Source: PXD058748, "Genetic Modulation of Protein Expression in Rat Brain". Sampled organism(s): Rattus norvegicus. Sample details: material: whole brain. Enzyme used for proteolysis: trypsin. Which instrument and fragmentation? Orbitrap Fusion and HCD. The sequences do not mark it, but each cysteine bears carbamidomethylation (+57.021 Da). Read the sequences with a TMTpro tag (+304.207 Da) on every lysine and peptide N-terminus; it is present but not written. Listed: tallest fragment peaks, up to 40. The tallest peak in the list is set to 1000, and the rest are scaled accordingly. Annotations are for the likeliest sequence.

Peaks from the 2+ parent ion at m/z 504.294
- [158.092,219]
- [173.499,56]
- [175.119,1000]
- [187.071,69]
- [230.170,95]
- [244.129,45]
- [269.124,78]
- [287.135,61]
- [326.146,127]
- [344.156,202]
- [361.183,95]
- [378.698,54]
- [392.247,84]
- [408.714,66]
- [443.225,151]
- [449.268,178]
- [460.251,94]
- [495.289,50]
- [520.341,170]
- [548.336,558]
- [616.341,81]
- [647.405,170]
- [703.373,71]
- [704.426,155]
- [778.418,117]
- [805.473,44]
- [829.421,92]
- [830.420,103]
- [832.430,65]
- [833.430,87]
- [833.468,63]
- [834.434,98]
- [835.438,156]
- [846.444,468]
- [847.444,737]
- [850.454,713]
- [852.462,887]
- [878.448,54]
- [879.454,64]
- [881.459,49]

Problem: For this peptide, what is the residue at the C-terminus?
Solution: R, arginine.

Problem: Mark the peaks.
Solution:
175.119,y1 +R
361.183,y3 +GE
460.251,y4 +V
616.341,y6 +GV
392.247,b1 +S
449.268,b2 +G
548.336,b3 +V
647.405,b4 +V
704.426,b5 +G
833.468,b6 +E
158.092,y1-NH3
287.135,y2-NH3
344.156,y3-NH3
443.225,y4-NH3
520.341,a3
805.473,a6
495.289,precursor-H2O 2+
187.071,int(GE)

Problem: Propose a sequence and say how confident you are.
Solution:
1) SGVVGER, very strong